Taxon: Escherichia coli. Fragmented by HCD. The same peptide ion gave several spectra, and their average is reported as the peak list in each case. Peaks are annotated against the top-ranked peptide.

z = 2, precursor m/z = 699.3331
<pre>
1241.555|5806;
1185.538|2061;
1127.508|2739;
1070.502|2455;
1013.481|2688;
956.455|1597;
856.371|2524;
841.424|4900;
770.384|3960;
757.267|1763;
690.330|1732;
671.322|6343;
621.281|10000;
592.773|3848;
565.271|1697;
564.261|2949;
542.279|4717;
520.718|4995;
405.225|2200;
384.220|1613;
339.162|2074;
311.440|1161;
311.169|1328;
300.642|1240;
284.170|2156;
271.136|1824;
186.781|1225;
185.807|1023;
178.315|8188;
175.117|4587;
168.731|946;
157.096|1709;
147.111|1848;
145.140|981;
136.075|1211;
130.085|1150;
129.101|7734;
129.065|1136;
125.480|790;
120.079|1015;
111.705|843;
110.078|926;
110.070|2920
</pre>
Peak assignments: 175.117 (y1); 405.225 (y3); 542.279 (y4); 671.322 (y5); 770.384 (y6); 841.424 (y7); 956.455 (y8); 1013.481 (y9); 1070.502 (y10); 1127.508 (y11); 564.261 (y11^2); 592.773 (y12^2); 1241.555 (y13); 621.281 (y13^2); 157.096 (b2); 271.136 (b4); 856.371 (b11); 129.101 (a2); 690.330 (p-18^2); 110.070 (imm. H)
Best candidate: GVGGGGGN[Deamidated]AVEHMVR
Match confidence: almost certain, 99%
Competing matches: none close
Modifications: deamidation on N8; Theoretical neutral mass: 1396.6517 Da; Intensity explained: 65%; Bond coverage: 12 of 14; Organism: Escherichia coli; Order not fixed by the main ion series: G1-V2, M13-V14